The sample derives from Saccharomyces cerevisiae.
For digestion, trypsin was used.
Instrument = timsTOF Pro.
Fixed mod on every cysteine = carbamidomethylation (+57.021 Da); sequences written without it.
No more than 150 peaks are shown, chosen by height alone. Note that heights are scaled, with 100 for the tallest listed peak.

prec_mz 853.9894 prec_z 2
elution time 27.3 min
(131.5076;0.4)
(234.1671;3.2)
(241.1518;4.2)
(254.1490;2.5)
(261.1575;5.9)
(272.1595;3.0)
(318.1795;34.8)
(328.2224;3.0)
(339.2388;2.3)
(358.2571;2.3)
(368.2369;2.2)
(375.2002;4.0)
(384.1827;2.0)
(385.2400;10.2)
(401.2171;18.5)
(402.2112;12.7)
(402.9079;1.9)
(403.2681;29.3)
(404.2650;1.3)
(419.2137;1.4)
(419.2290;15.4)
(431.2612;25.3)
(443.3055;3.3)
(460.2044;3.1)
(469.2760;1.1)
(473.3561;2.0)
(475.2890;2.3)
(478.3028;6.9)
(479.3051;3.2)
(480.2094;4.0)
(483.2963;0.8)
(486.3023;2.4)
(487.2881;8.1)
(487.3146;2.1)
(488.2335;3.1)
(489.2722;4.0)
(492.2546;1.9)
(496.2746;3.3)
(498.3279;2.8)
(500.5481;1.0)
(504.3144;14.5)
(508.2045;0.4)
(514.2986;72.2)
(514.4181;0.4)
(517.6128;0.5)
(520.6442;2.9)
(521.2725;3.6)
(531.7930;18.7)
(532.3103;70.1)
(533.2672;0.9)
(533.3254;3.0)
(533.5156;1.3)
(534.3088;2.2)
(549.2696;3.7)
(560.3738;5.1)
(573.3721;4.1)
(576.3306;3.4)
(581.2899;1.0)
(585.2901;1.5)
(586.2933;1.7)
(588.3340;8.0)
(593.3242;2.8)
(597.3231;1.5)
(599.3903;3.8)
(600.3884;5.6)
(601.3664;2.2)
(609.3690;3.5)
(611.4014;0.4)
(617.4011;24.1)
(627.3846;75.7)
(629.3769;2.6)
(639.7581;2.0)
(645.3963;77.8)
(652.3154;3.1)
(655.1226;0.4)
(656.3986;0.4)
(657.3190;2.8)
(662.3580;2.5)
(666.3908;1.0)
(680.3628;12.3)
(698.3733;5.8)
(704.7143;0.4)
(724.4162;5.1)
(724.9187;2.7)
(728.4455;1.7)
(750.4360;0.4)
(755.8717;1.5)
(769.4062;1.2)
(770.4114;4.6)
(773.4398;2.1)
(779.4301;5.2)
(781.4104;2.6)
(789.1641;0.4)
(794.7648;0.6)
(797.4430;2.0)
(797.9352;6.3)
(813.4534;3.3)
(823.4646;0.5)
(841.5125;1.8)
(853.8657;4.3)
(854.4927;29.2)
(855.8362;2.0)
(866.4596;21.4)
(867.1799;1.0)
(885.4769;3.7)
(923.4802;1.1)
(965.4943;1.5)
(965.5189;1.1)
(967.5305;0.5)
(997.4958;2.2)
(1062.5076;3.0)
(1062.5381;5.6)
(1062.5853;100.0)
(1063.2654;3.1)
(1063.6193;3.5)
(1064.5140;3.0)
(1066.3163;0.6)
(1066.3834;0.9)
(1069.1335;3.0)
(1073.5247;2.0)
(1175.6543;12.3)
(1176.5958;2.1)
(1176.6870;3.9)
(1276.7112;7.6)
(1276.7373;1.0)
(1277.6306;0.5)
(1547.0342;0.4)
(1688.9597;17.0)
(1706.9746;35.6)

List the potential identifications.
IFGITIPVSVSDIAFK - firm, 99%

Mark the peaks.
254.15 → internal-GIT-H2O
261.16 → b2
272.16 → internal-GIT
318.18 → b3
328.22 → internal-ITI
385.24 → internal-GITI
403.27 → a4
419.23 → internal-FGIT
431.26 → b4
478.30 → y4
479.31 → y4 M+1
504.31 → a5
514.30 → b5-H2O
531.79 → y10 2+
532.31 → b5
588.33 → y11 2+
593.32 → y5
617.40 → a6
627.38 → b6-H2O
645.40 → b6
662.36 → y6-H2O
680.36 → y6
779.43 → y7
797.44 → y15 2+
841.51 → b8
866.46 → y8
965.52 → y9
1062.59 → y10
1175.65 → y11
1276.71 → y12
1706.97 → precursor

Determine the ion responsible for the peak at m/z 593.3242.
Ion: y5. m/z: 593.3242. Corresponds to the last 5 residues (DIAFK), charge 1+.